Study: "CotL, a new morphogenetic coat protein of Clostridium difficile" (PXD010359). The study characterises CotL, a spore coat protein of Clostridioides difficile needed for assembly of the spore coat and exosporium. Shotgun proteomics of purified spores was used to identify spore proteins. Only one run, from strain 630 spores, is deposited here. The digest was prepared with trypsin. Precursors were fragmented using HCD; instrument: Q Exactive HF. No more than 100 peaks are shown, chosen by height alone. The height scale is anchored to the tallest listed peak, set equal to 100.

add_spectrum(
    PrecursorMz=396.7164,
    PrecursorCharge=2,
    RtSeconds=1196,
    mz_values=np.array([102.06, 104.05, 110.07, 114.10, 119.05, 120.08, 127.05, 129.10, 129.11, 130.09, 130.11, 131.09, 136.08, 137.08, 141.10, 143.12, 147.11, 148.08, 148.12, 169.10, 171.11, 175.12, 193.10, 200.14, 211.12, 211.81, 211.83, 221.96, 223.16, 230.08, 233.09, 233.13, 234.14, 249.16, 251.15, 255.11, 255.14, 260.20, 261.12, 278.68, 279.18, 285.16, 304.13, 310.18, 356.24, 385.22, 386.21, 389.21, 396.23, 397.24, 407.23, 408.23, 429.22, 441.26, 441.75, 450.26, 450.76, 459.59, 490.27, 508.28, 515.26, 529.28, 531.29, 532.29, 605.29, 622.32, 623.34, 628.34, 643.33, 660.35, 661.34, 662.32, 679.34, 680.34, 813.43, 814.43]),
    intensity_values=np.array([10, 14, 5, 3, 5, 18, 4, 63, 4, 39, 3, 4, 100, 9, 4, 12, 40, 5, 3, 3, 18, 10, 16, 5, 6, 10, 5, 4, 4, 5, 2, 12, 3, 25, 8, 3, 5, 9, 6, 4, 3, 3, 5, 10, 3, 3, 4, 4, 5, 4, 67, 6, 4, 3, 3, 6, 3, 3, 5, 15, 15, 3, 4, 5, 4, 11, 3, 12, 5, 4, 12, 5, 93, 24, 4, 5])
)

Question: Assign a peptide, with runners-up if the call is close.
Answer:
1. LGNTPYK (0.99)

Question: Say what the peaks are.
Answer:
- y1-18, 129.10
- y1-17, 130.09
- y1-18 13C, 130.11
- y1-17 13C, 131.09
- immonium Y, 136.08
- immonium Y 13C, 137.08
- a2, 143.12
- y1, 147.11
- y1 13C, 148.12
- b2, 171.11
- internal PY-28, 233.13
- internal PY, 261.12
- b3, 285.16
- y2, 310.18
- y3, 407.23
- y3 13C, 408.23
- y4-18, 490.27
- y4, 508.28
- y5-17, 605.29
- y5, 622.32
- y6-18, 661.34
- y6-17, 662.32
- y6, 679.34
- y6 13C, 680.34

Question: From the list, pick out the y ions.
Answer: y1, y2, y3, y4, y5 and y6.